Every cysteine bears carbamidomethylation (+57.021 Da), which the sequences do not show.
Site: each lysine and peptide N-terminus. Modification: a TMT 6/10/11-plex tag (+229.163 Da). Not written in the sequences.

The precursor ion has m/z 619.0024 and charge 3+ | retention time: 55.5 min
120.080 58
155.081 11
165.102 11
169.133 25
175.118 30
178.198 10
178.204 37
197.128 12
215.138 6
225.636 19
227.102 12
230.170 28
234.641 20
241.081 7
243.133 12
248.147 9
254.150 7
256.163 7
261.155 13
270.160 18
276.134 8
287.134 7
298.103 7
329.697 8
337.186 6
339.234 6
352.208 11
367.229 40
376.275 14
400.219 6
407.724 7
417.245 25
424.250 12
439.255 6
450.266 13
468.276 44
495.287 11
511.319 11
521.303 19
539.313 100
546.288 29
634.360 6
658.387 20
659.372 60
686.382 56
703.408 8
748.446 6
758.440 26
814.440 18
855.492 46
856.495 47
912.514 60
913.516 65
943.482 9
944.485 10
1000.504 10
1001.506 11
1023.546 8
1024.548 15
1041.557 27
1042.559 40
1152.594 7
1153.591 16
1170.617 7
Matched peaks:
- 120.080: imm F
- 155.081: int. GP
- 169.133: int. PV-CO
- 175.118: y1
- 197.128: int. PV
- 215.138: int. LE-CO
- 225.636: b2-H2O 2+
- 230.170: intact tag
- 234.641: b2 2+
- 243.133: int. LE
- 254.150: int. GPV
- 261.155: b3-H2O 2+
- 270.160: b3 2+
- 276.134: int. FQ
- 287.134: y2-NH3
- 339.234: a1
- 367.229: b1
- 400.219: y3-NH3
- 407.724: b5 2+
- 417.245: y3
- 439.255: int. PVLE
- 450.266: b2-H2O
- 468.276: b2
- 511.319: a3
- 521.303: b3-H2O
- 539.313: b3
- 546.288: y4
- 658.387: a4
- 659.372: y5
- 686.382: b4
- 758.440: y6
- 814.440: b5
- 855.492: y7
- 856.495: y7 isotope
- 912.514: y8
- 913.516: y8 isotope
- 943.482: b6
- 944.485: b6 isotope
- 1000.504: b7
- 1001.506: b7 isotope
- 1023.546: y9-H2O
- 1041.557: y9
- 1152.594: y10-NH3
Ranking:
1. HTAFQEGPVLELER (99%)
Modified residues: only the fixed ones
Elemental formula: C80[13C]4H132N21[15N]O25
Monoisotopic mass: 1853.9839 Da
Precursor mass error: +0.8 ppm
Intensity explained: 80%
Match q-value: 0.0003
Organism: Mus musculus
Precursor neutral mass: 1853.985 Da

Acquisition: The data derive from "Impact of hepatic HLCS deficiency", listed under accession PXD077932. The sample was obtained from Mus musculus. Sample conditions: run type: fraction series; material: liver; genotype: Hlcs floxed; time: 24 h fasted; tmt mix: eGFP-injected control and iCre-injected Hlcs liver knockout; fraction: 17. The peptides result from digestion with trypsin. Run on Orbitrap Fusion Lumos, fragmented with HCD.